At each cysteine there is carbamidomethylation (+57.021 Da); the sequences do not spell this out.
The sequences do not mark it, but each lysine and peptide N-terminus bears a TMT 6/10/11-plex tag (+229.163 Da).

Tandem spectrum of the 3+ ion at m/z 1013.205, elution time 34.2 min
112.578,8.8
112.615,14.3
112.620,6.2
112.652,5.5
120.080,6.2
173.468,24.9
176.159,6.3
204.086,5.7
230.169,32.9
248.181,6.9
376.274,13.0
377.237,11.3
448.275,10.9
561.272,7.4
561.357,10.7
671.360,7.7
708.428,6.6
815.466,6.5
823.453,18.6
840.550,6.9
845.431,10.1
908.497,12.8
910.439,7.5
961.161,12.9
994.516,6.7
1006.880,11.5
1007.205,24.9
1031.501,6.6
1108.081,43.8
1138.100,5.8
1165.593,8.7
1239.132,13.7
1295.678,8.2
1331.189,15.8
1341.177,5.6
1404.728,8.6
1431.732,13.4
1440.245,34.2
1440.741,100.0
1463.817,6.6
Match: FALFDGNVEGEFLELEENKK with a sodium ion in place of a proton (+21.982 Da) (unlocalised) - 40%
Measured neutral mass: 3036.593 Da
What each peak is:
m/z 1108.081: y15++
m/z 230.169: cleaved tag
m/z 1007.205: parent-H2O+++
m/z 823.453: b5
m/z 1331.189: y19++
m/z 1239.132: y17++
m/z 376.274: y1
m/z 908.497: y11++
m/z 377.237: b1
m/z 448.275: b2
m/z 561.357: b3
m/z 1165.593: y16++
m/z 1295.678: y18++
m/z 994.516: b7
m/z 708.428: b4
m/z 120.080: imm(F)

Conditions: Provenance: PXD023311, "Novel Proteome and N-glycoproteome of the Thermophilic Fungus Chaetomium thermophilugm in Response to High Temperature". This sample is of Thermochaetoides thermophila origin. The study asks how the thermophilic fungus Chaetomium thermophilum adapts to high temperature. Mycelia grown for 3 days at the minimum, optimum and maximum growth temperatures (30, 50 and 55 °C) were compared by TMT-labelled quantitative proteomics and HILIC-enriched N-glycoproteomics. Conditions of this sample: strain: CGMCC 3.17990; material: mycelium; medium: CCM medium; time: 3 days growth; temperature: 30, 50 and 55 °C mixed in one TMT set; fraction: 14. The digesting enzyme was trypsin. For these measurements the instrument was Q Exactive Plus and fragmentation was done by HCD.